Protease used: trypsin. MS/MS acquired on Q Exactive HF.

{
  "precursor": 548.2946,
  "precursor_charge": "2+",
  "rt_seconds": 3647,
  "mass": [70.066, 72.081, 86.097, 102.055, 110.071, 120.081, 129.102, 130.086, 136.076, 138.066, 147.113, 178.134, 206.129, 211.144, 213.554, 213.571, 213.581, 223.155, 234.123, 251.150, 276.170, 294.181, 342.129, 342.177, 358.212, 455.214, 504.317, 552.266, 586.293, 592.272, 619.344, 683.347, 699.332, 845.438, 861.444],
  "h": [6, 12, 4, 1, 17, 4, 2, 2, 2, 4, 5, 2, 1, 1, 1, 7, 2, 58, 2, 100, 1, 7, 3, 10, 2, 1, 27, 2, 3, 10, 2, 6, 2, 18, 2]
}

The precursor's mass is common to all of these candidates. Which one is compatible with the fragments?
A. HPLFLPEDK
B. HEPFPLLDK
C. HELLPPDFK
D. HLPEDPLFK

Candidate D, HLPEDPLFK.

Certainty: 0.99
Ions assigned: 70.07 -> immonium P | 86.10 -> immonium L/I | 102.06 -> immonium E | 110.07 -> immonium H | 120.08 -> immonium F | 129.10 -> y1-18 | 130.09 -> y1-17 | 147.11 -> y1 | 211.14 -> int LP | 223.16 -> a2 | 251.15 -> b2 | 276.17 -> y2-18 | 294.18 -> y2 | 342.13 -> int PED | 358.21 -> int PLF | 455.21 -> int LPED | 504.32 -> y4 | 552.27 -> int PEDPL | 592.27 -> b5 | 619.34 -> y5 | 699.33 -> int PEDPLF | 845.44 -> y7